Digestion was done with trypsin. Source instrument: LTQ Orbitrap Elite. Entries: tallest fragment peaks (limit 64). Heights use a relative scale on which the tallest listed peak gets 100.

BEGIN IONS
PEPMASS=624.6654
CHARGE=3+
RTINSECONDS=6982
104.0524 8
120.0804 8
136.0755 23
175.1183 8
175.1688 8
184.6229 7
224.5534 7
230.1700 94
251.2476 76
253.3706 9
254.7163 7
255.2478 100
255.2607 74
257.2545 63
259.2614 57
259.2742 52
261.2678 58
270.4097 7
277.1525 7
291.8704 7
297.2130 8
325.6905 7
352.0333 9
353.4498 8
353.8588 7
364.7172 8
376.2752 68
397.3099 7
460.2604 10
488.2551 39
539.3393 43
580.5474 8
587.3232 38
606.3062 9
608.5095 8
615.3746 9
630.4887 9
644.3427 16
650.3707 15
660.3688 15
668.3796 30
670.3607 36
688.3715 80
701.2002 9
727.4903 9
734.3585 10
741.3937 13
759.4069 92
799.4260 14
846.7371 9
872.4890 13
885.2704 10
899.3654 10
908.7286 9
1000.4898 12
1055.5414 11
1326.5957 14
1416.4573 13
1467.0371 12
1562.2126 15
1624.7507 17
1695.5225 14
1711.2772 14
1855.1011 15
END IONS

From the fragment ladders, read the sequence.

The precursor at m/z 624.6654, charge 3+, has a neutral mass of 1870.974 Da.

Take water plus a proton (19.018) as the start and read the y series from the C-terminus:
y1 376.2752: +357.2574 = K(+229.16)
y2 539.3393: +163.0641 = Y
y3 668.3796: +129.0403 = E
y4 799.4260: +131.0464 = M
y 1000.4898: +201.0638 = a gap that could be N + S
Delta (MH+ - last y): 871.49 = an open gap

The b ladder begins at 1.007 (a proton) and is read from the N-terminus:
b2 488.2551: +487.2478 = a gap consistent with E + E, after taking off the terminal +229.16
b3 587.3232: +99.0681 = V
b4 688.3715: +101.0483 = T
b5 759.4069: +71.0354 = A
b6 872.4890: +113.0821 = L/I

What the steps support is {487.2478}VTAL{201.0638}MEYK[+229.1629]; they leave the rest open. Each L may be isoleucine.

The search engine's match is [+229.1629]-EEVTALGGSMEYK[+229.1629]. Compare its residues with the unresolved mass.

487.2478: [+229.1629]-EE, 487.248 by calculation
201.0638: GGS, 201.075 by calculation
Calculated mass 1870.975 Da; observed 1870.974 Da.

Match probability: 99%
Matched peaks: imm(M) at 104.05 | imm(Y) at 136.08 | intact tag at 230.17 | y3-H2O²⁺ at 325.69 | y1 at 376.28 | a2 at 460.26 | b2 at 488.26 | y2 at 539.34 | b3 at 587.32 | y3-H2O at 650.37 | y3 at 668.38 | b4-H2O at 670.36 | b4 at 688.37 | b5-H2O at 741.39 | b5 at 759.41 | y4 at 799.43 | b6 at 872.49 | y7 at 1000.49